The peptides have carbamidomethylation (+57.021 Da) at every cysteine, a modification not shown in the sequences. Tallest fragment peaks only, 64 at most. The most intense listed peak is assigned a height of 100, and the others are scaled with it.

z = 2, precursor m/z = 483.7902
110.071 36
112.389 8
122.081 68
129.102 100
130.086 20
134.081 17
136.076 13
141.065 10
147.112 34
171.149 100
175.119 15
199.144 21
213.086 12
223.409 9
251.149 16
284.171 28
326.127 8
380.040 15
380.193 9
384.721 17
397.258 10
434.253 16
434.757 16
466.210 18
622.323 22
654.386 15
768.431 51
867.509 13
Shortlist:
* VVNKELHK [firm, 99%]
Calculated mass: 965.5658 Da
Matched intensity: 70%
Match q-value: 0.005
Precursor neutral mass: 965.566 Da
Peak annotations: 110.071 Imm-H, 129.102 y(1)-18, 130.086 y(1)-17, 147.112 y(1), 171.149 a(2), 199.144 b(2), 251.149 int. LH, 284.171 y(2), 380.193 int. ELH, 384.721 y(6)^2, 397.258 y(3), 434.253 y(7)^2, 434.757 y(7)^2 isotope, 654.386 y(5), 768.431 y(6), 867.509 y(7)

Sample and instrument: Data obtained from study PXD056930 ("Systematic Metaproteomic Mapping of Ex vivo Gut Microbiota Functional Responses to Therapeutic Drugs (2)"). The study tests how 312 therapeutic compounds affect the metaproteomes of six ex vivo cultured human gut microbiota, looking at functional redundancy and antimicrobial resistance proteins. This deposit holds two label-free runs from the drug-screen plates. Experimental condition: organism: human gut metagenome; material: feces (ex vivo cultured gut microbiota). Protein digestion was performed with trypsin. Instrument: Orbitrap Exploris 480 (fragmentation by HCD).